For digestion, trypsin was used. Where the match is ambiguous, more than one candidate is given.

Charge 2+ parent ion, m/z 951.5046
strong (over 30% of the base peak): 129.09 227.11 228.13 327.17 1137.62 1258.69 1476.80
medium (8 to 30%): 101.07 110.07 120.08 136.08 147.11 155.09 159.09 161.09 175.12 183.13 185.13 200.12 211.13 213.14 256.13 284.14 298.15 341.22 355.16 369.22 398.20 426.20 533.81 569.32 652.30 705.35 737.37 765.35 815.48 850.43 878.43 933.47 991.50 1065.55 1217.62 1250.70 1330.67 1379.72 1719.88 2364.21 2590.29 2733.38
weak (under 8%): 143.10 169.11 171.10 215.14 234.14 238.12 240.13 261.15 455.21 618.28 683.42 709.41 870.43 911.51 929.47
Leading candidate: SN[-17.0265]GLAPEIPEDLYFLIK
Posterior probability: 0.35
Alternative assignments: another sequence or form 0.65
Precursor neutral mass: 1900.995 Da
Interpreted peaks: 120.08 = imm(F), 136.08 = imm(Y), 327.17 = a4, 355.16 = b4, 398.20 = a5, 426.20 = b5, 455.21 = int. IPED, 569.32 = y9 2+, 618.28 = int. PEDLY, 652.30 = b7, 683.42 = y5, 911.51 = y7, 1137.62 = y9, 1250.70 = y10, 1379.72 = y11, 1476.80 = y12